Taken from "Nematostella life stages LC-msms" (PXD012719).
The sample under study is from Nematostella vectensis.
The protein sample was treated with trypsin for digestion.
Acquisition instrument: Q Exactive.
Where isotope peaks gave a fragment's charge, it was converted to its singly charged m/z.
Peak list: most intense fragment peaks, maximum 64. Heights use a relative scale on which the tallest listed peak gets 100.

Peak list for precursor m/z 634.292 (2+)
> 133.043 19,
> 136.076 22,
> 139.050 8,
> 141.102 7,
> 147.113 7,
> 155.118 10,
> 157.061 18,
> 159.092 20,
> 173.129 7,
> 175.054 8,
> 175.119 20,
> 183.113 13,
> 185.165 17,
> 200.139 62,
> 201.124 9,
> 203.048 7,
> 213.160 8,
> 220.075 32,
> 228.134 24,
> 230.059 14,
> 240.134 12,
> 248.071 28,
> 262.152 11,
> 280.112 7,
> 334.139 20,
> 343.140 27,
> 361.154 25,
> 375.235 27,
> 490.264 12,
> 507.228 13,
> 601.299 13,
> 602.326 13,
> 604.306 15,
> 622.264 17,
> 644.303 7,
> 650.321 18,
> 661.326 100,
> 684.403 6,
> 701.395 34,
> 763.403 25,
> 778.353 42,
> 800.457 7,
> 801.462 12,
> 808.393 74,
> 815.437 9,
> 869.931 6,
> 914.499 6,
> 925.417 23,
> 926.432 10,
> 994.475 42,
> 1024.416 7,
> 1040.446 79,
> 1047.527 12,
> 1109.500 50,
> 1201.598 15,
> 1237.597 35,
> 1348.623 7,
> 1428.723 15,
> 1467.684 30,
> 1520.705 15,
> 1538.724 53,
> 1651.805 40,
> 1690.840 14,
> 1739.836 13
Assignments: 175.119 [y1 +R], 262.152 [y2 +S], 507.228 [y4 +MN], 622.264 [y5 +D], 778.353 [y7 +GV], 925.417 [y8 +F], 1040.446 [y9 +D], 228.134 [b2 +NI], 200.139 [a2]
Assignment: NIDFGVDMNSR
Confidence in the match: high, 99%
Mods: none
Share of listed intensity explained: 21%
Bonds covered: 7 of 10
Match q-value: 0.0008
From protein: ATP-binding cassette sub-family F member 1 (NEMVEDRAFT_v1g172449, A7SNE4)
Location: 367-377
Species: Nematostella vectensis
Neutral mass: 1266.569 Da